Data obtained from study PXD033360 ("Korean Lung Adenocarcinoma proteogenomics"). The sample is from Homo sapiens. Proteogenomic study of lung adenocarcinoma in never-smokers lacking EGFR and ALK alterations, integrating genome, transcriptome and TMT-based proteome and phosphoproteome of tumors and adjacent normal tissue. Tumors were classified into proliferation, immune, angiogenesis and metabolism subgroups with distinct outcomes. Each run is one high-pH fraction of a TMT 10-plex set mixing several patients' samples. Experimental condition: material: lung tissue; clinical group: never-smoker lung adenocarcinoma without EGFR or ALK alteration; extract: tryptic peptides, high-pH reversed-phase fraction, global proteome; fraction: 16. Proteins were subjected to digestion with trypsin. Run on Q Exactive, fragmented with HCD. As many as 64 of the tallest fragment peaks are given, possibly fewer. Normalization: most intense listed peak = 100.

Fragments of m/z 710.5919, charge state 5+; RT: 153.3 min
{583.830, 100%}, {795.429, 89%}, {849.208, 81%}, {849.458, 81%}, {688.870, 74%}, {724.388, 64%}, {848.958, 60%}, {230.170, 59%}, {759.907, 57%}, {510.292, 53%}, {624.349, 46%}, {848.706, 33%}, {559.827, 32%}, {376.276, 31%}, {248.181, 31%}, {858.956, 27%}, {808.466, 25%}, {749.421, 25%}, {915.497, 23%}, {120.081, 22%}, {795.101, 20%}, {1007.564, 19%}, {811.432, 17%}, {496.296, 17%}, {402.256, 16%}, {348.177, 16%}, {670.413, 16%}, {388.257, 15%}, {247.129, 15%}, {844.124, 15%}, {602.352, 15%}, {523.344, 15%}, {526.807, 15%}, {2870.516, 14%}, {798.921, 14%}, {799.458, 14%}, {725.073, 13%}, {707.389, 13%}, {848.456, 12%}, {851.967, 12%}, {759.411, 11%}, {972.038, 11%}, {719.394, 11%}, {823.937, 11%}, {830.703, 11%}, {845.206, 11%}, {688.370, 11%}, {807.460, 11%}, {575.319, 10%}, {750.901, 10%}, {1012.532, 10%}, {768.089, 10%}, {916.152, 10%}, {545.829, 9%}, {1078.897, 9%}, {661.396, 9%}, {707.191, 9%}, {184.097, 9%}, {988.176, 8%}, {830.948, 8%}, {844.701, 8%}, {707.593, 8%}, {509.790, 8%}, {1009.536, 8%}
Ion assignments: immonium F at 120.081, cleaved tag at 230.170, y_1 at 376.276, b_3++ at 402.256, b_5++ at 510.292, y_2 at 523.344, y_6++ at 526.807, b_6++ at 559.827, y_7-NH3++ at 575.319, y_7++ at 583.830, b_7++ at 624.349, y_3 at 670.413, b_8++ at 688.870, prec-NH3^5 at 707.191, prec-NH3^5 13C at 707.389, prec-NH3^5 13C2 at 707.593, b_9++ at 724.388, y_17+++ at 725.073, b_10-H2O++ at 750.901, y_10-NH3++ at 759.411, b_10++ at 759.907, y_18+++ at 768.089, b_18+++ at 795.101, b_11++ at 795.429, y_4 at 799.458, y_20+++ at 844.124, b_12++ at 851.967, y_12-NH3++ at 858.956, y_13-NH3++ at 915.497, y_22+++ at 916.152, y_14-NH3++ at 972.038, y_24+++ at 988.176, y_15-NH3++ at 1007.564, b_23+++ at 1009.536
First choice: [TMT6plex]-K[TMT6plex]SESEVEEAAAIIAQRPDNPREFFK[TMT6plex]
Estimated probability: 0.99
Modified residues: a TMT 6/10/11-plex tag on the N-terminus, a TMT 6/10/11-plex tag on K1 and a TMT 6/10/11-plex tag on K25
Chemical formula: C149[13C]12H257N38[15N]3O48
Calculated monoisotopic mass: 3547.9243 Da
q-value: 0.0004
Source protein: Drebrin (DBN1, Q16643)
Precursor neutral mass: 3547.923 Da